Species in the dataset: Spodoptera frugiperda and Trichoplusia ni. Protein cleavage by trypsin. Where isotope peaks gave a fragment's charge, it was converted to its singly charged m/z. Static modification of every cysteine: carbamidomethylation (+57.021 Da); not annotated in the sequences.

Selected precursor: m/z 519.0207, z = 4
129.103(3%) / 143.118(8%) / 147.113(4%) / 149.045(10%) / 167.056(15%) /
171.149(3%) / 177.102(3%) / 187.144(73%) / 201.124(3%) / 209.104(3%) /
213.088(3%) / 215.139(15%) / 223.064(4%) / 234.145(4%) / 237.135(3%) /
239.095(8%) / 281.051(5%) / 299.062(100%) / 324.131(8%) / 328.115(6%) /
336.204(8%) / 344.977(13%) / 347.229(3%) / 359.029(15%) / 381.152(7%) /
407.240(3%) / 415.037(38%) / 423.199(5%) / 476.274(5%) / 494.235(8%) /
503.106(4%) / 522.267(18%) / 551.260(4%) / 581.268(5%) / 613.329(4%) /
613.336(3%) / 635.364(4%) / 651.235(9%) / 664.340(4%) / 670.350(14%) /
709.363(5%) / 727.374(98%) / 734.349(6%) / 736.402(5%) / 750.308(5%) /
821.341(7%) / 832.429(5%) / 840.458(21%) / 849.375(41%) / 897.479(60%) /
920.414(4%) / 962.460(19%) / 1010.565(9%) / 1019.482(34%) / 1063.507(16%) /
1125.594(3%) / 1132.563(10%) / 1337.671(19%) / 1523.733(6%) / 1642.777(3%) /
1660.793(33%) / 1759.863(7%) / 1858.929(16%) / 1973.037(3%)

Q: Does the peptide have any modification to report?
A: Modifications to report: none.

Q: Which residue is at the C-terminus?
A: K, that is, lysine.

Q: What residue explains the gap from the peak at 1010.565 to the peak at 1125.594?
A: A gap of 115.029 fits aspartate (D), residue mass 115.027.

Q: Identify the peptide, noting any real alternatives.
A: TLVVHADPDDLGIGGHELSK, 99%

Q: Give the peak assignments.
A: y(1)-H2O = 129.103; y(1) = 147.113; a(2) = 187.144; int(LS) = 201.124; int(HA) = 209.104; int(DP) = 213.088; b(2) = 215.139; y(2) = 234.145; int(VH) = 237.135; int(HAD) = 324.131; int(DPD) = 328.115; int(VVH) = 336.204; y(3) = 347.229; int(GGHE) = 381.152; int(VVHA) = 407.240; int(VHAD) = 423.199; y(4) = 476.274; y(5) = 613.329; y(6) = 670.350; y(7)-H2O = 709.363; y(7) = 727.374; b(7) = 736.402; y(8) = 840.458; y(9) = 897.479; y(10) = 1010.565; b(10) = 1063.507; y(11) = 1125.594; y(13) = 1337.671; y(15) = 1523.733; y(16)-H2O = 1642.777; y(16) = 1660.793; y(17) = 1759.863; y(18) = 1858.929

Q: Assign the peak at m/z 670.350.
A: The ion y(6) accounts for m/z 670.350: the last 6 residues (GHELSK), charge 1+.

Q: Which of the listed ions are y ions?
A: y1, y2, y3, y4, y5, y6, y7, y8, y9, y10, y11, y13, y15, y16, y17 and y18.

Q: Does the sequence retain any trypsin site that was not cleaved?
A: There are none.

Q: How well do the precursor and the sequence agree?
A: theoretical_mz=519.0207; error=-0.1 ppm.